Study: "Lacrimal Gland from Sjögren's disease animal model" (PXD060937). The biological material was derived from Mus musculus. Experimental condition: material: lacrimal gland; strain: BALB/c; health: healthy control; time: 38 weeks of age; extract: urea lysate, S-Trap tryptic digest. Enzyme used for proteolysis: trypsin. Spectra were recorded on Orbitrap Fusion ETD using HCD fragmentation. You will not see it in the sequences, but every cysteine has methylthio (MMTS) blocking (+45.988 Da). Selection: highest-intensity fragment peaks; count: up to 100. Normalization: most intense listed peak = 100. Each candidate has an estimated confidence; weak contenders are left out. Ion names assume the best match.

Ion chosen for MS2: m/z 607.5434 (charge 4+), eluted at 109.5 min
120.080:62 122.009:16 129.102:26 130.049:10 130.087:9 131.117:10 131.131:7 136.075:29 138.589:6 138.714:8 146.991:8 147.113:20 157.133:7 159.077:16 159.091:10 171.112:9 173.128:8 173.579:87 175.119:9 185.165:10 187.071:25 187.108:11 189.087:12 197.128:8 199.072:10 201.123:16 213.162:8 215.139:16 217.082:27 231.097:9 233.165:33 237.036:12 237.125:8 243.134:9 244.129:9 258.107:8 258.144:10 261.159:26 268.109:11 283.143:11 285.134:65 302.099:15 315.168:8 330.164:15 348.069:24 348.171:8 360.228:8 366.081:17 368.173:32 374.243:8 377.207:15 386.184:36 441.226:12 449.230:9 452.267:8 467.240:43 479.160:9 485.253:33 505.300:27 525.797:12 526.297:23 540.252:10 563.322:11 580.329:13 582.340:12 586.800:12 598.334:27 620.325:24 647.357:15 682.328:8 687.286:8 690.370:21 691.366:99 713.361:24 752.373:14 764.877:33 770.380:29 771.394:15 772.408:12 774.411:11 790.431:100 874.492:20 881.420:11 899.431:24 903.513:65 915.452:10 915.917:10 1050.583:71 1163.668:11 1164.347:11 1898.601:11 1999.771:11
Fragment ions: y1 +K = 147.11; y3 +TE = 377.21; y4 +K = 505.30; y5 +D = 620.33; y6 +A = 691.37; y7 +V = 790.43; y8 +L = 903.51; y8^2 = 452.27; y9 +F = 1050.58; y9^2 = 525.80; y10 +I = 1163.67; y10^2 = 582.34; y12^2 +SE = 690.37; y13^2 +C = 764.88; b2 +FH = 285.13; b3 +T = 386.18; b4 +V = 485.25; b5 +I = 598.33; b6 +D = 713.36; b7 +G = 770.38; b8 +E = 899.43; y1-H2O = 129.10; y1-NH3 = 130.09; y2-H2O = 258.14; y7-H2O = 772.41; b3-H2O = 368.17; b4-H2O = 467.24; b5-H2O = 580.33; b7-H2O = 752.37; b8-H2O = 881.42; int(GE-CO) = 159.08; int(VA) = 171.11; int(TV-CO) = 173.13; int(VI-CO) = 185.17; int(GE) = 187.07; int(SE-CO) = 189.09; int(SE-H2O) = 199.07; int(TV) = 201.12; int(VI) = 213.16; int(EI-CO) = 215.14; int(SE) = 217.08; int(TE) = 231.10; int(IF-CO) = 233.17; int(CS) = 237.04; int(EI) = 243.13; int(DK) = 244.13; int(IF) = 261.16; int(DGE) = 302.10; int(ADK) = 315.17; int(SEI) = 330.16; int(ECS-H2O) = 348.07; int(FLV) = 360.23; int(ECS) = 366.08; int(IFL) = 374.24; int(CSEI) = 479.16; imm. F = 120.08
Ranked matches:
* FHTVIDGECSEIFLVADKTEK (prob. 0.99)
Formula: C107H167N25O35S2 | Precursor error: -2.2 ppm | Cleavages seen: 17 of 20 | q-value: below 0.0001 | Protein: Major urinary protein 4 (Mup4, P11590) | Position in protein: 72-92 | Species: Mus musculus | Precursor neutral mass: 2426.144 Da